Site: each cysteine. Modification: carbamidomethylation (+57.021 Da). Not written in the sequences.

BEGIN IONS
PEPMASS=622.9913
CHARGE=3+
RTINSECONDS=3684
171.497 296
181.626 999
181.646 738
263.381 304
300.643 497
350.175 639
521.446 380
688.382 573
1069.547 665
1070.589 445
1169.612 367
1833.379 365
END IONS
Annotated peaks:
m/z 688.382: y6
m/z 1069.547: y9 +SFF
m/z 300.643: b5²⁺
m/z 350.175: b6²⁺ +V
Assignment: PTTYHVVSFFAELLDK [0.80]
Observed mass: 1865.952 Da

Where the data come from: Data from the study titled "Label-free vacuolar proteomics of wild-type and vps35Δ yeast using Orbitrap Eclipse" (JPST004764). The sample was prepared from Saccharomyces cerevisiae. Sample details: strain: BY4741; material: isolated vacuoles; genotype: vps35 deletion; time: stationary phase. Enzyme: trypsin. Mass spectrometer Orbitrap Eclipse, fragmentation HCD.